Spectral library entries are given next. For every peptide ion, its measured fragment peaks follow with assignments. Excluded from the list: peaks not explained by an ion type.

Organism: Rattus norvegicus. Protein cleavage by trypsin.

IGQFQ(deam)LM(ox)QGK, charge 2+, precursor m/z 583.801
mz[101.072] = 100 = imm. Q;
mz[104.053] = 14 = imm. M;
mz[120.081] = 37 = imm. F;
mz[129.103] = 32 = y1-H2O;
mz[130.087] = 16 = y1-NH3;
mz[143.118] = 34 = a2;
mz[147.113] = 24 = y1;
mz[171.113] = 34 = b2;
mz[204.135] = 32 = y2;
mz[271.176] = 9 = a3;
mz[299.172] = 20 = b3;
mz[314.183] = 22 = y3-H2O;
mz[315.167] = 32 = y3-NH3;
mz[332.194] = 33 = y3;
mz[333.155] = 8 = internal GQF;
mz[390.201] = 10 = internal FQ(deam)L;
mz[415.230] = 26 = y4-CH4SO;
mz[479.229] = 37 = y4;
mz[528.316] = 20 = y5-CH4SO;
mz[592.313] = 28 = y5;
mz[657.358] = 18 = y6-CH4SO;
mz[721.356] = 21 = y6;
mz[804.426] = 31 = y7-CH4SO;
mz[868.424] = 24 = y7;
mz[989.509] = 20 = y9-CH4SO;
mz[1053.502] = 15 = y9
Confidence in the match: 0.99

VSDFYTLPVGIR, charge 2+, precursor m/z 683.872
mz[120.081] = 100 = imm. F;
mz[136.076] = 60 = imm. Y;
mz[159.113] = 23 = a2;
mz[169.133] = 17 = internal PV-CO;
mz[175.119] = 28 = y1;
mz[187.107] = 17 = b2;
mz[197.128] = 15 = internal PV;
mz[215.139] = 14 = internal TL;
mz[254.149] = 15 = internal PVG;
mz[283.144] = 15 = internal FY-CO;
mz[284.124] = 45 = b3-H2O;
mz[302.134] = 38 = b3;
mz[311.138] = 9 = internal FY;
mz[367.234] = 9 = internal LPVG;
mz[524.318] = 27 = y5-NH3;
mz[541.345] = 90 = y5;
mz[654.430] = 27 = y6;
mz[755.477] = 84 = y7;
mz[918.542] = 59 = y8;
mz[1065.609] = 26 = y9;
mz[1180.625] = 14 = y10
Confidence in the match: 0.99

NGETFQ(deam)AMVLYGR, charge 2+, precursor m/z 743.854
mz[102.055] = 68 = imm. E;
mz[120.081] = 96 = imm. F;
mz[136.076] = 46 = imm. Y;
mz[172.072] = 100 = b2;
mz[301.115] = 87 = b3;
mz[395.204] = 47 = y3;
mz[508.287] = 80 = y4;
mz[607.355] = 53 = y5;
mz[738.396] = 64 = y6;
mz[809.436] = 90 = y7;
mz[938.473] = 77 = y8;
mz[1085.542] = 77 = y9;
mz[1186.589] = 83 = y10
Confidence in the match: 0.99

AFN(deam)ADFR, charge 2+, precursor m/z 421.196
mz[112.087] = 2 = imm. R-NH3;
mz[120.081] = 100 = imm. F;
mz[157.108] = 1 = y1-H2O;
mz[158.093] = 5 = y1-NH3;
mz[159.077] = 2 = internal N(deam)A-CO;
mz[175.119] = 10 = y1;
mz[187.071] = 3 = internal N(deam)A;
mz[191.118] = 32 = a2;
mz[219.113] = 4 = b2;
mz[235.108] = 4 = internal FN(deam)-CO;
mz[263.103] = 5 = internal FN(deam);
mz[302.098] = 4 = internal N(deam)AD;
mz[305.161] = 6 = y2-NH3;
mz[322.188] = 51 = y2;
mz[334.140] = 2 = b3;
mz[437.215] = 2 = y3;
mz[508.252] = 6 = y4;
mz[605.269] = 1 = y5-H2O;
mz[623.279] = 15 = y5
Confidence in the match: 0.99

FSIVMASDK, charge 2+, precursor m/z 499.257
mz[104.053] = 12 = imm. M;
mz[120.081] = 100 = imm. F;
mz[129.102] = 13 = y1-H2O;
mz[130.087] = 8 = y1-NH3;
mz[147.113] = 15 = y1;
mz[159.077] = 2 = internal AS;
mz[173.129] = 6 = internal SI-CO;
mz[175.090] = 3 = internal MA-CO;
mz[185.165] = 6 = internal IV-CO;
mz[201.124] = 6 = internal SI;
mz[203.085] = 7 = internal MA;
mz[203.121] = 5 = internal VM-CO;
mz[207.113] = 22 = a2;
mz[213.160] = 6 = internal IV;
mz[217.097] = 4 = b2-H2O;
mz[231.116] = 5 = internal VM;
mz[235.108] = 10 = b2;
mz[244.129] = 2 = y2-H2O;
mz[262.140] = 11 = y2;
mz[290.117] = 2 = internal MAS;
mz[300.192] = 4 = internal SIV;
mz[302.154] = 3 = internal VMA;
mz[330.181] = 5 = b3-H2O;
mz[331.161] = 3 = y3-H2O;
mz[344.201] = 2 = internal IVM;
mz[349.172] = 18 = y3;
mz[402.199] = 2 = y4-H2O;
mz[405.144] = 3 = internal MASD;
mz[420.209] = 15 = y4;
mz[533.240] = 2 = y5-H2O;
mz[551.250] = 18 = y5;
mz[650.319] = 16 = y6;
mz[763.401] = 7 = y7;
mz[850.435] = 5 = y8
Confidence in the match: 0.99